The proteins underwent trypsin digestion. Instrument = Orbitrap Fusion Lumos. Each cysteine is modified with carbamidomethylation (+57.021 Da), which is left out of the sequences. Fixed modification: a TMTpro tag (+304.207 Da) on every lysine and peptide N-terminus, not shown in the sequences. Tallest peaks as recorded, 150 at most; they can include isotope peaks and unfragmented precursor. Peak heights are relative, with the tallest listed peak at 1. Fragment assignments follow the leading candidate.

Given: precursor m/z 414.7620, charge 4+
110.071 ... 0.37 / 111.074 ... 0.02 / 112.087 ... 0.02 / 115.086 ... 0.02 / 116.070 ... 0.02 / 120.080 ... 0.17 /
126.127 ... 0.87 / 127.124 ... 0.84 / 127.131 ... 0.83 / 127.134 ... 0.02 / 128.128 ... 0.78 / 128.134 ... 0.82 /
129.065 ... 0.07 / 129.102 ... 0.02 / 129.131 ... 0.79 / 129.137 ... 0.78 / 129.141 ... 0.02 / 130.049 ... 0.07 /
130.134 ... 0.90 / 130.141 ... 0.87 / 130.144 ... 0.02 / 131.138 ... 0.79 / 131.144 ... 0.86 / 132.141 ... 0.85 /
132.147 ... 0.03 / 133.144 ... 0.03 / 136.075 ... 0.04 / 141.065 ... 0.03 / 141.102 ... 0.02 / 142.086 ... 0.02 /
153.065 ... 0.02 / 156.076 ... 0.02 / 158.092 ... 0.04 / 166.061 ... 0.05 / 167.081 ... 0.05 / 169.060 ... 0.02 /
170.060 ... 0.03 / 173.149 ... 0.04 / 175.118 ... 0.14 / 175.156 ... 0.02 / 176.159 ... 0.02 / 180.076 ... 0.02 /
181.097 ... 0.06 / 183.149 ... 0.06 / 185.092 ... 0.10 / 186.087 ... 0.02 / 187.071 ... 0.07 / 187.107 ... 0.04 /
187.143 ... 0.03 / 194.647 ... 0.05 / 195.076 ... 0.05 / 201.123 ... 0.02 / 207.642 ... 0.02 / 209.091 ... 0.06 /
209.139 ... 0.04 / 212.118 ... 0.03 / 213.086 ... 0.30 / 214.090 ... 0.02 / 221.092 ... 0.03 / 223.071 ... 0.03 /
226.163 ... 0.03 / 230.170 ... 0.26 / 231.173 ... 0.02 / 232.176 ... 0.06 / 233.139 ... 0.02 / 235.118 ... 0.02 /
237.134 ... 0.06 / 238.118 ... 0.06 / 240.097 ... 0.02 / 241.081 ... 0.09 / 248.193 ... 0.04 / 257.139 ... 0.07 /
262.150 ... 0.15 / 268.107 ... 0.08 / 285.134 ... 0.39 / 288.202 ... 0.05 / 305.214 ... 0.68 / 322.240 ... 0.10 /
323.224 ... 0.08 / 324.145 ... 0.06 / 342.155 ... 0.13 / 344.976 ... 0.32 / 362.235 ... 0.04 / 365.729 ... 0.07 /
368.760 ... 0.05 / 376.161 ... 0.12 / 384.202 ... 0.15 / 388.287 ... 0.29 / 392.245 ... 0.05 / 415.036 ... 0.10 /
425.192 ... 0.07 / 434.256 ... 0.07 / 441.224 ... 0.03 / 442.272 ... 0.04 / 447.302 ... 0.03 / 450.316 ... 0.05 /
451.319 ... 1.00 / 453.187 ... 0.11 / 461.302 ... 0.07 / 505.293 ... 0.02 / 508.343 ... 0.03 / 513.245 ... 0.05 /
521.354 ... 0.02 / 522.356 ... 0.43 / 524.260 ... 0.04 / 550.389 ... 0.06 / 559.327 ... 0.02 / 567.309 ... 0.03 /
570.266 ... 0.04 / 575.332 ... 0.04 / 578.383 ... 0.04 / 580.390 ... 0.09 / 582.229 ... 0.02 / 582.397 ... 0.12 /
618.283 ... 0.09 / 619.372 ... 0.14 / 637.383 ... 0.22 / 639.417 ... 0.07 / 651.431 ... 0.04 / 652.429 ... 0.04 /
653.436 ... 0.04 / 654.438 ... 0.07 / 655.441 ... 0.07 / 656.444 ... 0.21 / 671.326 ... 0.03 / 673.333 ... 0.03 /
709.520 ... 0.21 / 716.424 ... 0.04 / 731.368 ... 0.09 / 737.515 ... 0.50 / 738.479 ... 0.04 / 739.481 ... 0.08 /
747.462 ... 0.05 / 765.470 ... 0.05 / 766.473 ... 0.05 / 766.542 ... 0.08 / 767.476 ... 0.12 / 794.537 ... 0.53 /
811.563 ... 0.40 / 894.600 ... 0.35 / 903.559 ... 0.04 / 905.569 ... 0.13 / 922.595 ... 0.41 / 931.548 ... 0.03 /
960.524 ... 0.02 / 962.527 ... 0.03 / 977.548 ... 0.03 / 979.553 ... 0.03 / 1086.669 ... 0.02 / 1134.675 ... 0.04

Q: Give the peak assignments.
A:
126.127	reporter
127.124	reporter
127.131	reporter
127.134	reporter
128.128	reporter
128.134	reporter
129.131	reporter
129.137	reporter
129.141	reporter
130.134	reporter
130.141	reporter
130.144	reporter
131.138	reporter
131.144	reporter
132.141	reporter
132.147	reporter
133.144	reporter
226.163	y1(2+)
305.214	tag ion
451.319	y1
522.356	y2
559.327	b5-NH3(2+)
619.372	y3-H2O
637.383	y3
709.520	a1
716.424	y4-H2O
737.515	b1
766.542	a2
794.537	b2
894.600	a3
905.569	b3-NH3
922.595	b3
1134.675	b5

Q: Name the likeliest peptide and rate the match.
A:
1) KGQPDAK, secure, 99%